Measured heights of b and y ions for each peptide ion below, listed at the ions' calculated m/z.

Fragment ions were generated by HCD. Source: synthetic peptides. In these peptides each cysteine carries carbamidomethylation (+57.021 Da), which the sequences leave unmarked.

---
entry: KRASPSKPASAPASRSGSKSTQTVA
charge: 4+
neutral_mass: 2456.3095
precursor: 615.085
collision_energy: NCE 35
mz: [189.123,270.666,314.182,378.230,426.756,443.272,462.275,505.791,541.309,561.299,568.295,575.311,610.994,618.010,627.357,647.020,680.703,688.860,723.389,724.379,755.452,757.072,767.895,803.413,851.940]
int: [100,50,30,879,150,50,170,70,260,140,829,100,30,60,300,30,70,280,150,90,999,160,310,230,639]
annotation: ["y_2","b_5 2+","b_6 2+","b_7 2+","b_8 2+","b_4","b_9 2+","b_10 2+","b_11 2+","y_11 2+","y_18 3+","b_18 3+","y_19 3+","b_19 3+","b_6","b_20 3+","b_21 3+","y_14 2+","b_22 3+","y_15 2+","b_7","b_23 3+","y_16 2+","y_17 2+","y_18 2+"]

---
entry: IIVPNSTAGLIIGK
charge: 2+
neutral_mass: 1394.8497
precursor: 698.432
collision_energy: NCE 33
mz: [147.113,204.134,227.175,317.218,326.244,430.302,535.814,543.386,585.348,600.408,671.445,772.493,853.478,859.525,966.562,973.568,1070.620,1169.689]
int: [30,130,999,100,70,60,490,10,100,80,70,50,20,100,10,90,410,60]
annotation: ["y_1","y_2","b_2","y_3","b_3","y_4","y_11 2+","y_5","y_12 2+","y_6","y_7","y_8","b_9","y_9","b_10","y_10","y_11","y_12"]

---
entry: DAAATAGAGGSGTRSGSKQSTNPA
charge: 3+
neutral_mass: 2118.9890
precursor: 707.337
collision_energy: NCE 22
mz: [187.071,187.108,258.108,301.151,329.146,430.193,501.230,558.252,629.289,645.823,686.310,689.339,717.850,746.361,781.880,810.390,845.909,896.433,910.430,931.951,967.470]
int: [70,180,200,60,190,100,150,40,60,30,30,40,120,350,160,999,549,779,20,250,410]
annotation: ["b_2","y_2","b_3","y_3","b_4","b_5","b_6","b_7","b_8","y_13 2+","b_9","y_14 2+","y_15 2+","y_16 2+","y_17 2+","y_18 2+","y_19 2+","y_20 2+","b_21 2+","y_21 2+","y_22 2+"]

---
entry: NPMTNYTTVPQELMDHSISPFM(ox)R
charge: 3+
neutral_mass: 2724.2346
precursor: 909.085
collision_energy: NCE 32
mz: [175.119,212.103,343.143,444.191,495.745,566.276,653.308,675.321,721.297,739.842,766.392,852.398,853.424,901.932,952.456,990.483,1002.979,1084.511,1105.510,1192.057,1236.550,1349.634,1478.677,1703.788]
int: [80,200,200,200,60,100,140,50,60,60,70,999,170,110,50,140,180,40,50,110,100,80,50,310]
annotation: ["y_1","b_2","b_3","b_4","y_8 2+","y_4","y_5","y_11 2+","b_6","y_12 2+","y_6","y_14 2+","y_7","y_15 2+","y_16 2+","y_8","y_17 2+","y_18 2+","y_9","y_20 2+","y_10","y_11","y_12","y_14"]